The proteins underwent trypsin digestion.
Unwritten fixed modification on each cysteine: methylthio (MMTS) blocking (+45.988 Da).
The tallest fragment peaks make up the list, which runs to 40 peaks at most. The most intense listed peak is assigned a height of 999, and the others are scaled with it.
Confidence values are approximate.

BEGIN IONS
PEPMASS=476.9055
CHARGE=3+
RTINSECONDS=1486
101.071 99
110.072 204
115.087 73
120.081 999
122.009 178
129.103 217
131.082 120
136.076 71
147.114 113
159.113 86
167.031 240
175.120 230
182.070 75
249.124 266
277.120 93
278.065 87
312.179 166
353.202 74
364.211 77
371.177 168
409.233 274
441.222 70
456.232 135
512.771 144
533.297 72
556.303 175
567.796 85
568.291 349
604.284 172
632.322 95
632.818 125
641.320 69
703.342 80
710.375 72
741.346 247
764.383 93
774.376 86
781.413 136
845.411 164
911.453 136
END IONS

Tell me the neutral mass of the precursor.
Using (m/z − 1.00728) × 3, the mass is 1427.695 Da.

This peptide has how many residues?
Peptide length = 11 residues.

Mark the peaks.
immonium Q 101.071
immonium H 110.072
immonium F 120.081
immonium Y 136.076
y1 175.120
a2 249.124
b2 277.120
y2 312.179
y5++ 371.177
y3 441.222
y7++ 456.232
y8++ 512.771
y9-H2O++ 567.796
y9-NH3++ 568.291
y4 604.284
y10-H2O++ 632.322
y10++ 641.320
y5 741.346
y7 911.453

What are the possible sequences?
#1 FEQLGIHYEHR (confident)

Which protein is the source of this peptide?
Isocitrate dehydrogenase [NADP], mitochondrial (IDP1, P21954), residues 256 to 266.

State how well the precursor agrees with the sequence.
Since the calculated m/z is 476.9055, the error works out to +0.1 ppm.

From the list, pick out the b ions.
b2.